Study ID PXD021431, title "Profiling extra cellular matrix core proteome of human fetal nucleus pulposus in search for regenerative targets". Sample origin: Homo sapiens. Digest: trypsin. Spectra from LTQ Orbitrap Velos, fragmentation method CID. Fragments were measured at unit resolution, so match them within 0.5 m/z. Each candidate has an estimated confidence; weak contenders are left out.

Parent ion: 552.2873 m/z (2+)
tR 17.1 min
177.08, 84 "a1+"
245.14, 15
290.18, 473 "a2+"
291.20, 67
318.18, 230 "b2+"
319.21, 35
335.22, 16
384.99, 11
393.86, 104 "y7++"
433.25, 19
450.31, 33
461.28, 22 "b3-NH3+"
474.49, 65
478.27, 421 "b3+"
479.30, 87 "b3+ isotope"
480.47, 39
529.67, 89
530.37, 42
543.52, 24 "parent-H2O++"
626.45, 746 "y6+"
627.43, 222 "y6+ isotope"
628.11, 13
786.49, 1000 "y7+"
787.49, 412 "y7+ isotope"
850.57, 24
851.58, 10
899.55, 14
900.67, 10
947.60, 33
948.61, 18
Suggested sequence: [Carbamidomethyl]-FLC[Carbamidomethyl]PPGSLR
Certainty: 85%
Modifications: carbamidomethylation on the N-terminus and carbamidomethylation on C3
Chemical formula: C49H78N14O13S
Monoisotopic mass: 1102.5594 Da
Precursor error: +0.6 ppm
Intensity explained: 87%
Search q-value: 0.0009
Organism: Homo sapiens
Neutral mass: 1102.560 Da
Stretches of unproven order: F1-L2, P4-R9